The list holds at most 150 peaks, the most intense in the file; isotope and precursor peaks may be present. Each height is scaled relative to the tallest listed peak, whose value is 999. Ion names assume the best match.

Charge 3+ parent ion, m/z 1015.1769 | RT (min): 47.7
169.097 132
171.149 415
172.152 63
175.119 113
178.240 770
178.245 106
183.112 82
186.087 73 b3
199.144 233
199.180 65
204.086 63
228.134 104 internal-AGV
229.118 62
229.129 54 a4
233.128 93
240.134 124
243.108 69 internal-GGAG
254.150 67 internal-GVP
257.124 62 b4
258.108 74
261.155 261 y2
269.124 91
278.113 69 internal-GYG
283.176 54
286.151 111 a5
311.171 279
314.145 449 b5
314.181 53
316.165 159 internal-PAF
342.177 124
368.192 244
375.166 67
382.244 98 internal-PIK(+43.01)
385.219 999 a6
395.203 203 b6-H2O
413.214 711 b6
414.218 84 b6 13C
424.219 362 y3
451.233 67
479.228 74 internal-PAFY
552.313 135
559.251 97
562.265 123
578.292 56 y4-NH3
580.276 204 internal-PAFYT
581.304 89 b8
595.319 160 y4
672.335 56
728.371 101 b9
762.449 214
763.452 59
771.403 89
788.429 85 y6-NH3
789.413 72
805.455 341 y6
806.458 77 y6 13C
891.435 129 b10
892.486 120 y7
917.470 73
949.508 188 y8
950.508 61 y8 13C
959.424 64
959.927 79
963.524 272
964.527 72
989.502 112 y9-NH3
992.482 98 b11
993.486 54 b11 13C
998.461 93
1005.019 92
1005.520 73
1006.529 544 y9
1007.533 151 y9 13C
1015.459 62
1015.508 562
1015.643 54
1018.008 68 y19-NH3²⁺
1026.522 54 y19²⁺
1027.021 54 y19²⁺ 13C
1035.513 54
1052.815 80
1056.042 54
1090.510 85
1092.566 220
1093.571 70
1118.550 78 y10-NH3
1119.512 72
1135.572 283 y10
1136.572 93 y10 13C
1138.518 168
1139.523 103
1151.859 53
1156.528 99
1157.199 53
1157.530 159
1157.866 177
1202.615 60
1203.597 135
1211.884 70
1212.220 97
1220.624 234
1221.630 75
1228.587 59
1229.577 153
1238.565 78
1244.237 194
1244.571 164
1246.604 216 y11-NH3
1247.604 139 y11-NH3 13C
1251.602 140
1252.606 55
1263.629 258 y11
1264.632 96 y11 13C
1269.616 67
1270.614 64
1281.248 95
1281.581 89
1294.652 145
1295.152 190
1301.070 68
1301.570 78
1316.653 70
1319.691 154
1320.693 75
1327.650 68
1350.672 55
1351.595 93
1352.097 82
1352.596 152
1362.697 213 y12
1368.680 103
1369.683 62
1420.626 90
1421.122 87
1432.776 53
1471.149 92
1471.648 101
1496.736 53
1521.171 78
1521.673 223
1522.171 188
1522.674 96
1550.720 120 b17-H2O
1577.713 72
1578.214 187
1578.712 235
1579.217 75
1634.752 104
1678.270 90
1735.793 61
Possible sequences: {"AGGAGVPAFYTPTGYGTLVQEGGSPIK(+43.01)YNK": "fairly confident, 90%"}
Mods: carbamylation on K27
Chemical formula: C138H207N35O43
Monoisotopic mass: 3042.5087 Da
Matched intensity: 40%
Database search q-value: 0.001
Species: Homo sapiens
Precursor neutral mass: 3042.509 Da

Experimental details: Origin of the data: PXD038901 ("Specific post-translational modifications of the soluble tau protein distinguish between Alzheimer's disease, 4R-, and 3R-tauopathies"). The sample derives from Homo sapiens. Conditions of this sample: material: post mortem brain cortex. Proteins were subjected to digestion with trypsin. Fragmentation by HCD; spectra measured on Orbitrap Fusion Lumos.